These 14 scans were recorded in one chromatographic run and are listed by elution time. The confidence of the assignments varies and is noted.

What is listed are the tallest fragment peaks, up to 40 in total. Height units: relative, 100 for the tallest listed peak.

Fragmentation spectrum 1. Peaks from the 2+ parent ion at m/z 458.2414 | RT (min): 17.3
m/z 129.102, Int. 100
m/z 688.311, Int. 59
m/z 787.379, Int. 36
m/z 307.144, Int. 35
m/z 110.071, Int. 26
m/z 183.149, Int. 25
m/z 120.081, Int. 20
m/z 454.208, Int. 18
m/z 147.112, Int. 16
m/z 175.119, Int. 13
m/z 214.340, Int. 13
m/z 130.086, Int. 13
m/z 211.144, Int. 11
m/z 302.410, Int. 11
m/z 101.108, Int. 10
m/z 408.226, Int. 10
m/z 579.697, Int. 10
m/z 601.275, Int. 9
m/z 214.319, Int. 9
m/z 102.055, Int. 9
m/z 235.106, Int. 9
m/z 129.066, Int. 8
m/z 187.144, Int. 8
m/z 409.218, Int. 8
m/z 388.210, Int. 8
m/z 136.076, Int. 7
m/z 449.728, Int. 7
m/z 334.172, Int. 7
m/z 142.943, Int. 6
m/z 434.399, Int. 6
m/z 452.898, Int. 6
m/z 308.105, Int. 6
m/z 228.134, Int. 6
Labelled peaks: a1 at 101.108, imm. F at 120.081, y1-H2O at 129.102, y1-NH3 at 130.086, y1 at 147.112, b2-NH3 at 211.144, internal-SF at 235.106, y2 at 307.144, internal-FC[Carbamidomethyl] at 308.105, precursor-NH3++ at 449.728, y3 at 454.208, y4 at 601.275, y5 at 688.311, y6 at 787.379
Sequence: KVSFFC[Carbamidomethyl]K (almost certain, 99%)
PTMs: carbamidomethylation on C6 | Calculated mass: 914.4684 Da | Backbone bonds with an ion: 6 of 6 | Measured neutral mass: 914.468 Da | Residues the ladder does not order: none

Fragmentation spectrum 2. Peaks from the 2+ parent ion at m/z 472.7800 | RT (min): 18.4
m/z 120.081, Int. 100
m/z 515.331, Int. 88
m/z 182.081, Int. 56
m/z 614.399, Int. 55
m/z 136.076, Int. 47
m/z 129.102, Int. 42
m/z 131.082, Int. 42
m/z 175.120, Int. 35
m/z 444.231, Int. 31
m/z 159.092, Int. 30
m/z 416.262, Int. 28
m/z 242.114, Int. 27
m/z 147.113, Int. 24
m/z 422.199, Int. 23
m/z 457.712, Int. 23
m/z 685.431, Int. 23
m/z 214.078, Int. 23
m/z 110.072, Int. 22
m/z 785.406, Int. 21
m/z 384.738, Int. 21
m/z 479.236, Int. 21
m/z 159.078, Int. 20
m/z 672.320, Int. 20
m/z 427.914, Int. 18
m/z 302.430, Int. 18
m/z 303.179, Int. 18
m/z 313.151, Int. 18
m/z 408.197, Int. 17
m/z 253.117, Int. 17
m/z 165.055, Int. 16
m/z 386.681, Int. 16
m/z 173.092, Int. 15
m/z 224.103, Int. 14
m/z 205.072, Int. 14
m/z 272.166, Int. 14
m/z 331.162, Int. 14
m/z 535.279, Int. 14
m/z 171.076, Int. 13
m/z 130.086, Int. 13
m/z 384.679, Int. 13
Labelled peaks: a2 at 131.082, b2 at 159.078, y1 at 175.120, b3-H2O at 242.114, y3 at 303.179, b4-H2O at 313.151, b4 at 331.162, y8-H2O++ at 384.738, y4 at 416.262, y5 at 515.331, y6 at 614.399, y7 at 685.431
Sequence: ASTAVVIAGR (almost certain, 99%)
PTMs: none | Calculated mass: 943.5451 Da | Backbone bonds with an ion: 7 of 9 | Measured neutral mass: 943.545 Da | Residues the ladder does not order: A1-S2, A8-G9

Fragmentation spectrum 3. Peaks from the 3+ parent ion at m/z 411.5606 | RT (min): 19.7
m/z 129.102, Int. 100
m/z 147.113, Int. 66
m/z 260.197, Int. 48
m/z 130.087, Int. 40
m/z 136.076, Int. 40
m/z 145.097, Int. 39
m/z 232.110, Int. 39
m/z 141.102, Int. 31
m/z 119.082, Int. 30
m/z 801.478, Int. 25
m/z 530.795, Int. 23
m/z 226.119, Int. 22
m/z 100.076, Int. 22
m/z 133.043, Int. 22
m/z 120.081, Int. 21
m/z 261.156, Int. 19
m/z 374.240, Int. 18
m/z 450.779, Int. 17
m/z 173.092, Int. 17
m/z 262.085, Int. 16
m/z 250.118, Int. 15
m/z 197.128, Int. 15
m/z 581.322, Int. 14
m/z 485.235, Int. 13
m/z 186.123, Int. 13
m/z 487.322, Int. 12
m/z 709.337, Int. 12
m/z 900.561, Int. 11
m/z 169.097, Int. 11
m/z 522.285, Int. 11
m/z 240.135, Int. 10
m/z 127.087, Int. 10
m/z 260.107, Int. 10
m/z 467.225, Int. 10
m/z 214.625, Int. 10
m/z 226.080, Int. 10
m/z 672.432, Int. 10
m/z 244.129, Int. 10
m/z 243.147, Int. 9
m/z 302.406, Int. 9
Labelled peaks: y1-H2O at 129.102, y1-NH3 at 130.087, imm. C(cam) at 133.043, a2 at 145.097, y1 at 147.113, b2 at 173.092, y2-H2O at 243.147, y2-NH3 at 244.129, y2 at 261.156, y3 at 374.240, y7++ at 450.779, y4 at 487.322, y8-NH3++ at 522.285, y8++ at 530.795, y9++ at 581.322, y6 at 801.478
Sequence: ATC[Carbamidomethyl]VEK[Carbamidomethyl]ILNK (more likely than not, 75%)
Measured neutral mass: 1231.660 Da

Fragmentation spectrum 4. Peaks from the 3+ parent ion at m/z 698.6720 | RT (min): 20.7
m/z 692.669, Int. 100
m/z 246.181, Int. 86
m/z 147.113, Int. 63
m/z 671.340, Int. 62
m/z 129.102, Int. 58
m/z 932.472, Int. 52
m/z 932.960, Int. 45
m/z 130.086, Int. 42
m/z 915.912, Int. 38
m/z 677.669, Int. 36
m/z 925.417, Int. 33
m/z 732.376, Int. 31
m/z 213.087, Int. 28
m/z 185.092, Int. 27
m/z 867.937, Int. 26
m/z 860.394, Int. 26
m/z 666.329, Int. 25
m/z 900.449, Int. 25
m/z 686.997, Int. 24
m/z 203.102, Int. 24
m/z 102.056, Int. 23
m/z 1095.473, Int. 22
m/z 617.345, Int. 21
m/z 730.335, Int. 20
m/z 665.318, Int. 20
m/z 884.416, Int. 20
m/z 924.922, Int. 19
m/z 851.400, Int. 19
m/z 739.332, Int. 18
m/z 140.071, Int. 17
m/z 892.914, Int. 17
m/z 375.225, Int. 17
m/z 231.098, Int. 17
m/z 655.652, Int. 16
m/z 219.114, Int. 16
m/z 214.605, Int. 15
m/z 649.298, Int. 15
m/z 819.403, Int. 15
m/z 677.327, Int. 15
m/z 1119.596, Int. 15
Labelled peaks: a1 at 102.056, y1-H2O at 129.102, y1-NH3 at 130.086, y1 at 147.113, a2 at 203.102, b2-H2O at 213.087, b2 at 231.098, y2 at 246.181, y3 at 375.225, y5 at 617.345, y16+++ at 655.652, precursor-H2O+++ at 692.669, b12-H2O++ at 730.335, y6 at 732.376, b12++ at 739.332, b14++ at 860.394, y14++ at 867.937, b15-H2O++ at 915.912, b15++ at 924.922, b15++ iso1 at 925.417
Sequence: ETEGLRQEM[Oxidation]SK[Carbamidomethyl]DLEEVK (less likely, 35%)
Measured neutral mass: 2092.994 Da

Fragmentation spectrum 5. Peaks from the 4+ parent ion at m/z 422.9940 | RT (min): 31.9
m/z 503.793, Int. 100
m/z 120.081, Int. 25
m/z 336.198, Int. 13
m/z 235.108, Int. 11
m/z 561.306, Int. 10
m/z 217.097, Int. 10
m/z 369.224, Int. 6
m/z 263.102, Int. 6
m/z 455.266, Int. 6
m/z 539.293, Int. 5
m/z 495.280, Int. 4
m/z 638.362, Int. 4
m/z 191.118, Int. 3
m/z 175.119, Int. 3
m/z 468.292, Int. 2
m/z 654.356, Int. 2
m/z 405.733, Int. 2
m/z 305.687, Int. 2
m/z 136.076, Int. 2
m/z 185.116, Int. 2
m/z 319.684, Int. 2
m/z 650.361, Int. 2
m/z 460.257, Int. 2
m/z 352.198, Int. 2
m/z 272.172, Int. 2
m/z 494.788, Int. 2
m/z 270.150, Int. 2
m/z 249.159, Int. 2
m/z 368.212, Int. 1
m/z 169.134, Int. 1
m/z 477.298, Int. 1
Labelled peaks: imm. Y at 136.076, a2 at 249.159, y8-H2O++ at 468.292, y8++ at 477.298, y12++ at 650.361
Sequence: IYISGMAPRPSLAK[Carbamidomethyl]K (less likely, 30%)
Measured neutral mass: 1687.947 Da

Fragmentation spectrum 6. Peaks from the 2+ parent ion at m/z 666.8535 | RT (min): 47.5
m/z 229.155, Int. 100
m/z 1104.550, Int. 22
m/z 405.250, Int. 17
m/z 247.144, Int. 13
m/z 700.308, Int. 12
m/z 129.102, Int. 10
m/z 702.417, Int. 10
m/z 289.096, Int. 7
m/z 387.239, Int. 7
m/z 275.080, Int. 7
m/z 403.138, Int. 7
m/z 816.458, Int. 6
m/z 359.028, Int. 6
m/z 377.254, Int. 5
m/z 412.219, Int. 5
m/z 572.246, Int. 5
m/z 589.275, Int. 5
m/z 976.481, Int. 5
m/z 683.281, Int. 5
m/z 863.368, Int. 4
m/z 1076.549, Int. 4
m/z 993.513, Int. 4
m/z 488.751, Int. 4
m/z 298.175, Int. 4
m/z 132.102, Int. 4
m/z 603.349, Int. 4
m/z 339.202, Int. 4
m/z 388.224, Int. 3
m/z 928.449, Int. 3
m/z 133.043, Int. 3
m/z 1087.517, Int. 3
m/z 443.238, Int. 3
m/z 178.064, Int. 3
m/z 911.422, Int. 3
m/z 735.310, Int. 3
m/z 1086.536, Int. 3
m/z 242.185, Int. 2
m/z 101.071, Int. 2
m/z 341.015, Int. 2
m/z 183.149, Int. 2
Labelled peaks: imm. Q at 101.071, y1 at 132.102, imm. C(cam) at 133.043, y2 at 229.155, b2 at 242.185, internal-NC[Carbamidomethyl] at 275.080, internal-C[Carbamidomethyl]Q at 289.096, internal-PTV at 298.175, y3-H2O at 339.202, a3 at 377.254, b3-H2O at 387.239, b3-NH3 at 388.224, internal-NC[Carbamidomethyl]Q at 403.138, b3 at 405.250, internal-PTVN at 412.219, b8++ at 488.751, internal-PTVNC[Carbamidomethyl] at 572.246, b5 at 603.349, internal-PTVNC[Carbamidomethyl]Q at 700.308, b6 at 702.417, b7 at 816.458, y8-NH3 at 911.422, y8 at 928.449, b8 at 976.481, a9 at 1076.549, b9-H2O at 1086.536, b9-NH3 at 1087.517, b9 at 1104.550
Sequence: KIYPTVNC[Carbamidomethyl]QPL (almost certain, 99%)
PTMs: carbamidomethylation on C8 | Calculated mass: 1331.6908 Da | Backbone bonds with an ion: 8 of 10 | Measured neutral mass: 1331.692 Da | Residues the ladder does not order: K1-I2, P4-T5

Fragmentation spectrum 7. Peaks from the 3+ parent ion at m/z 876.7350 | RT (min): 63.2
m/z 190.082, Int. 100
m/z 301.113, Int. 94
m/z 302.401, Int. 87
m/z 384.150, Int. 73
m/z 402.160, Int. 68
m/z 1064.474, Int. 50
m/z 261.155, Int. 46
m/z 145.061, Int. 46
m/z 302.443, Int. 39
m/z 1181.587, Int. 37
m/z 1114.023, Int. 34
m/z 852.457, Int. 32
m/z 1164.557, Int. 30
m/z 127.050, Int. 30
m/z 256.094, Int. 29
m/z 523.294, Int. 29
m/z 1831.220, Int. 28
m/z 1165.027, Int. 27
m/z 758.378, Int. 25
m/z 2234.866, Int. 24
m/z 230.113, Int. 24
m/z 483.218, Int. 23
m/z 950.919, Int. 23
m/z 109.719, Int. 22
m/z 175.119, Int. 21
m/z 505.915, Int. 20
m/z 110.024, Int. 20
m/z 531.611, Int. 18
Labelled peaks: a2 at 145.061, internal-QT at 230.113, y2 at 261.155, b3 at 301.113, b4-H2O at 384.150, b4 at 402.160, b5-H2O at 483.218, y4 at 523.294, y7 at 852.457, y18++ at 1064.474, y19++ at 1114.023, y20++ at 1164.557, y10 at 1181.587
Sequence: GDQTVSDNELQEMSNQGSK[Carbamidomethyl]YVNK (about even, 40%)
Measured neutral mass: 2627.183 Da

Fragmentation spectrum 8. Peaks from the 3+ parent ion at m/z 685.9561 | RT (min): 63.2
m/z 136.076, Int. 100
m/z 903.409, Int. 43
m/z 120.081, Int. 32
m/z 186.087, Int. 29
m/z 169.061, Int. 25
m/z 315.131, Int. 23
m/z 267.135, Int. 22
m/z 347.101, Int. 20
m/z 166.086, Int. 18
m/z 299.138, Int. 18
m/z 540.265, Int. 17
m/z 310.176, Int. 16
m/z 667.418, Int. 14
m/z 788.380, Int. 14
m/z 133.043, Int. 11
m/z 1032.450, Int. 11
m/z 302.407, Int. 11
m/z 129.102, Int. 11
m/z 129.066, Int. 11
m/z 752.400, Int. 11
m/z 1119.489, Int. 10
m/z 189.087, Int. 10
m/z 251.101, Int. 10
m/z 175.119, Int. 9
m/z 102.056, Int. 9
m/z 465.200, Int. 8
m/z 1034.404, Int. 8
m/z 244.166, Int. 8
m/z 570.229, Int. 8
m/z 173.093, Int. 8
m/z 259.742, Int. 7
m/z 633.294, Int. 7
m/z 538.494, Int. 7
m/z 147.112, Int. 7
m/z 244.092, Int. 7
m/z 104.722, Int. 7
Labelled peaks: imm. E at 102.056, imm. F at 120.081, y1-H2O at 129.102, imm. C(cam) at 133.043, imm. Y at 136.076, y1 at 147.112, b2-NH3 at 169.061, b2 at 186.087, internal-YS at 251.101, y2 at 310.176, b3 at 315.131, internal-C[Carbamidomethyl]AD at 347.101, internal-N[Deamidated]TFT at 465.200, y4 at 540.265, b5-H2O at 570.229, y6 at 788.380, y7 at 903.409, y8 at 1032.450, y9 at 1119.489
Sequence: GQELC[Carbamidomethyl]ADYSEN[Deamidated]TFTEYK (almost certain, 99%)
PTMs: carbamidomethylation on C5 and deamidation on N11 | Calculated mass: 2054.8415 Da | Backbone bonds with an ion: 9 of 16 | Measured neutral mass: 2054.846 Da | Residues the ladder does not order: G1-Q2, L4-Y8, T12-F13, T14-E15

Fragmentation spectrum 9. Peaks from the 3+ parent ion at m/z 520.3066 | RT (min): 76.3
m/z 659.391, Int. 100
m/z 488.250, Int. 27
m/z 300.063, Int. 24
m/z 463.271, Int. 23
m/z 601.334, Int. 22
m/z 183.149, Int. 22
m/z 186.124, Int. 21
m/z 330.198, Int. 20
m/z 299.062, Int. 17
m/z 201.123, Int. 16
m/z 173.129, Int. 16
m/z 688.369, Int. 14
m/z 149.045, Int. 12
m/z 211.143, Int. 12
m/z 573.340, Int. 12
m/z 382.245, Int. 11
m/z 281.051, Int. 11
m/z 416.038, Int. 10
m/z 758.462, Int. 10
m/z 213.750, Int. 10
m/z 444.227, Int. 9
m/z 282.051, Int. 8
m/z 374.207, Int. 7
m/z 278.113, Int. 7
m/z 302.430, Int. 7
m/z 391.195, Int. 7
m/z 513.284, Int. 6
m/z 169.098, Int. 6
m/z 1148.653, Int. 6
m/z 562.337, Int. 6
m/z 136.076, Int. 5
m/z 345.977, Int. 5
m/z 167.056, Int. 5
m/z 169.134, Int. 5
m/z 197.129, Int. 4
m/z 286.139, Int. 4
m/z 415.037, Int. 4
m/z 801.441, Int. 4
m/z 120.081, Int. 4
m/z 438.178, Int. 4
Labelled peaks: imm. Y at 136.076, internal-VP-CO at 169.134, a2 at 173.129, internal-PI-CO at 183.149, y1-H2O at 186.124, internal-VP at 197.129, b2 at 201.123, internal-PI at 211.143, internal-YN at 278.113, y5++ at 330.198, internal-PIY at 374.207, internal-IYN at 391.195, y3 at 463.271, internal-PIYN at 488.250, y4 at 562.337, internal-PIYNL at 601.334, y5 at 659.391, b6 at 688.369, y6 at 758.462, b7 at 801.441, y9 at 1148.653
Sequence: LSPIYNLVPVKMK[Carbamidomethyl] (about even, 40%) / LSPIYNLVPVK[Carbamidomethyl]MK (less likely, 30%) / LSPIYNLVPVKM[Carbamidomethyl]K (less likely, 5%)
The fragments leave the site open.
Measured neutral mass: 1557.898 Da

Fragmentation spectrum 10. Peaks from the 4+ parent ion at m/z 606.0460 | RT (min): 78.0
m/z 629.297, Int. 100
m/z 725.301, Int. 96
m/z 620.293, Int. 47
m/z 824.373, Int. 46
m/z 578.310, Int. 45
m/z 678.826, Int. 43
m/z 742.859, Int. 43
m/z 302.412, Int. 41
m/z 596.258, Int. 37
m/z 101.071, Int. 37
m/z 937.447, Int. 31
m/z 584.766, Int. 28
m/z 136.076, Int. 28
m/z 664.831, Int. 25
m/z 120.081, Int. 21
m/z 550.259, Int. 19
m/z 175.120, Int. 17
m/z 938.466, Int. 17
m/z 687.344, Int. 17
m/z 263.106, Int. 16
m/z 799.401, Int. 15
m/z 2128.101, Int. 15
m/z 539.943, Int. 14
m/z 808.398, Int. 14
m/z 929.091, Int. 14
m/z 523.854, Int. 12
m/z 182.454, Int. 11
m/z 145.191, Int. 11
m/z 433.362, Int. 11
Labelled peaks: imm. Q at 101.071, imm. F at 120.081, y1 at 175.120, b9++ at 550.259, b10-H2O++ at 584.766, y4 at 596.258, b11-H2O++ at 620.293, b11++ at 629.297, b12++ at 678.826, y5 at 725.301, b13++ at 742.859, b14++ at 799.401, y6 at 824.373, y7 at 937.447
Sequence: ALSK[Carboxymethyl]HQDFNSAVQLVENFC[Carbamidomethyl]R (less likely, 35%)
Measured neutral mass: 2420.155 Da

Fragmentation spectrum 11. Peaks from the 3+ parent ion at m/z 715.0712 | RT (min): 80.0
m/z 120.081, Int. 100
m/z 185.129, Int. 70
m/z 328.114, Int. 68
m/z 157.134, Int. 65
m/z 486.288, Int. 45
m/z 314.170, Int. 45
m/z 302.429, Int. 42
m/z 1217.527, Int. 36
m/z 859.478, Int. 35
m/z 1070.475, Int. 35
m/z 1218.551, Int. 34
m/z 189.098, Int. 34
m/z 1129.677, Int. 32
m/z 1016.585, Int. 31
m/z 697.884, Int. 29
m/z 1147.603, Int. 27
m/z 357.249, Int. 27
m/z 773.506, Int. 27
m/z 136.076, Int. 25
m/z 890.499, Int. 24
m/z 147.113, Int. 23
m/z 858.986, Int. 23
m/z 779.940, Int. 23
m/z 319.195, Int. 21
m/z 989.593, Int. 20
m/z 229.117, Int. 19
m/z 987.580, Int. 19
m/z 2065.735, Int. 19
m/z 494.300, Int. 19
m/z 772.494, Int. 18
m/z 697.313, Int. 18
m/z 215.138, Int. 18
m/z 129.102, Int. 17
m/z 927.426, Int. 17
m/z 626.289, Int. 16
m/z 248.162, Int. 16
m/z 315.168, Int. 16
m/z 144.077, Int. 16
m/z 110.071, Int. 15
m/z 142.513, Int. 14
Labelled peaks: y1-H2O at 129.102, y1 at 147.113, a2 at 157.134, b2 at 185.129, y2 at 248.162, b3 at 314.170, y3 at 319.195, y5-NH3 at 486.288, y14++ at 779.940, y16++ at 858.986, y10 at 1129.677
Sequence: IAELSATAQEIIK[Carbamidomethyl]SQAIATK (less likely, 35%)
Measured neutral mass: 2142.192 Da

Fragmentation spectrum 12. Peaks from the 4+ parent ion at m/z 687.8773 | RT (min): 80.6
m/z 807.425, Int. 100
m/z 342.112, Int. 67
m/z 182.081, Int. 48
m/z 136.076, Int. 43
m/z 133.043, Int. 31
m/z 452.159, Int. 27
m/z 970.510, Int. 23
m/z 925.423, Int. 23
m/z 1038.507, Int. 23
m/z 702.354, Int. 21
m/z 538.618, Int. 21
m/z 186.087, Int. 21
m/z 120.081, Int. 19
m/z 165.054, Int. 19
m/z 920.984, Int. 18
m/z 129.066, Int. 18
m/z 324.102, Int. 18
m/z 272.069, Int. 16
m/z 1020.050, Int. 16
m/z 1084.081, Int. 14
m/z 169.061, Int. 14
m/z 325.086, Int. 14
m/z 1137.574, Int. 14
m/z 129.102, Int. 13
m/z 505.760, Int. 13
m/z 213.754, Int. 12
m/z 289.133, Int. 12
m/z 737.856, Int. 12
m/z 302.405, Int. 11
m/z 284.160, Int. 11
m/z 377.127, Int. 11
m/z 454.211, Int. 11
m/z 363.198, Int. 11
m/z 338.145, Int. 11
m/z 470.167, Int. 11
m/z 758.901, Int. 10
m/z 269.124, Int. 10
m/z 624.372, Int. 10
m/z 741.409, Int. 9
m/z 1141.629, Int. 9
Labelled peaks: imm. C(cam) at 133.043, b2-NH3 at 169.061, b2 at 186.087, internal-PSV at 284.160, y3 at 363.198, y13+++ at 538.618, internal-PSVLQV at 624.372, y11++ at 702.354, y12++ at 758.901, y13++ at 807.425, y15++ at 920.984, y16++ at 970.510, y17++ at 1020.050, y18++ at 1084.081
Sequence: GQPSVLQVVNLPIVERPVC[Carbamidomethyl]K[Carbamidomethyl]DSTR (less likely, 35%)
Measured neutral mass: 2747.480 Da

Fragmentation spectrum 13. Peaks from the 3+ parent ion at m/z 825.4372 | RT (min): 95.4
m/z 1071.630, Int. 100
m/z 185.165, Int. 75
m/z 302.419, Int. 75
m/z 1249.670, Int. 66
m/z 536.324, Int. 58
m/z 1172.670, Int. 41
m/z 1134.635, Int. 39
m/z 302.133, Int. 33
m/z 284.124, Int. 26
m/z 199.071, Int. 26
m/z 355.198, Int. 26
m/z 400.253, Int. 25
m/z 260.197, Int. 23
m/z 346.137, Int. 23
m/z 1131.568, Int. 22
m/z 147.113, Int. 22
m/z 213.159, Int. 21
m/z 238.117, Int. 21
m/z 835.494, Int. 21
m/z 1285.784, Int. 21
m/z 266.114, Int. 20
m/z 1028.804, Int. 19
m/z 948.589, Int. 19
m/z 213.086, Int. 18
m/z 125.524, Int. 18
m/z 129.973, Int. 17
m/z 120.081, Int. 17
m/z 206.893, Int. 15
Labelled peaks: y1 at 147.113, a2 at 185.165, b2 at 213.159, y2 at 260.197, y9++ at 536.324, y9 at 1071.630, y20++ at 1131.568, y10 at 1172.670, y11 at 1285.784
Sequence: VIGNMGQTMEQLTPELK[Carbamidomethyl]SSILK (less likely, 35%)
Measured neutral mass: 2473.290 Da

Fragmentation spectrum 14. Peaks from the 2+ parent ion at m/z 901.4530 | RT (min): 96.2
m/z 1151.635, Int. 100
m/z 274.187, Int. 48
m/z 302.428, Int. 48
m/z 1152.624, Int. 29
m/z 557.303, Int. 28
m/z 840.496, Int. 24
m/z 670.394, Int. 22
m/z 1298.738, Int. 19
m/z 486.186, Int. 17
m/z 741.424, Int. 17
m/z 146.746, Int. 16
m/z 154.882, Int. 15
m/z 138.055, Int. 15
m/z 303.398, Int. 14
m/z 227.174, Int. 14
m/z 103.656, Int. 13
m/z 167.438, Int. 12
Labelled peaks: y2 at 274.187, b5-H2O at 486.186, y5 at 557.303, y6 at 670.394, y7 at 741.424, y8 at 840.496, y11 at 1151.635
Sequence: ETGDTFPDVVAIAPDVR (highly likely, 90%)
PTMs: none | Calculated mass: 1800.8894 Da | Backbone bonds with an ion: 6 of 16 | Measured neutral mass: 1800.891 Da | Residues the ladder does not order: E1-F6, P7-V9, A13-D15, V16-R17

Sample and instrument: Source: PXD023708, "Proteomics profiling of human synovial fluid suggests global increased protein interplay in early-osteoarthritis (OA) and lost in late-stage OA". The sample under study is from Homo sapiens. The sample: material: synovial fluid; clinical group: knee osteoarthritis. The digesting enzyme was trypsin. These are HCD spectra acquired on Q Exactive HF-X.